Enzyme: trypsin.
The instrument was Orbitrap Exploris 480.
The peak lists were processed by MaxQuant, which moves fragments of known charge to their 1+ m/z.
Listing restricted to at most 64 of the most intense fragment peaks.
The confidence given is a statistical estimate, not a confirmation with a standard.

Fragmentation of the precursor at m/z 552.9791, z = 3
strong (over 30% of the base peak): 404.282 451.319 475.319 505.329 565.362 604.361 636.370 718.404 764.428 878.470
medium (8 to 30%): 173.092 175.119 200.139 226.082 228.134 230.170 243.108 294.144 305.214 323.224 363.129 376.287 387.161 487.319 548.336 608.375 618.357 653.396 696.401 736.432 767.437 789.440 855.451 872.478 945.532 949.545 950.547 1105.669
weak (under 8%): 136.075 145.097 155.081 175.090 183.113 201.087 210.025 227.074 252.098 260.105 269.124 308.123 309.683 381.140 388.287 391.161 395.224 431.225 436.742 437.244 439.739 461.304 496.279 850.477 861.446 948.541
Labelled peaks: 451.319 y1+ +K(+304.21); 565.362 y2+ +N; 696.401 y3+ +M; 767.437 y4+ +A; 404.282 b1+ +(+304.21)-V; 475.319 b2+ +A; 604.361 b3+ +E; 718.404 b4+ +N; 789.440 b5+ +A; 548.336 y2-NH3+; 850.477 y5-H2O+; 872.478 b6-H2O+; 376.287 a1+; 305.214 intact tag
Sequence: (+304.21)-VAENATAMNK(+304.21) [very high]
Formula: C58[13C]14H123N15[15N]4O22S | Theoretical neutral mass: 1655.9162 Da | Precursor neutral mass: 1655.915 Da | Termini: one end was not made by the enzyme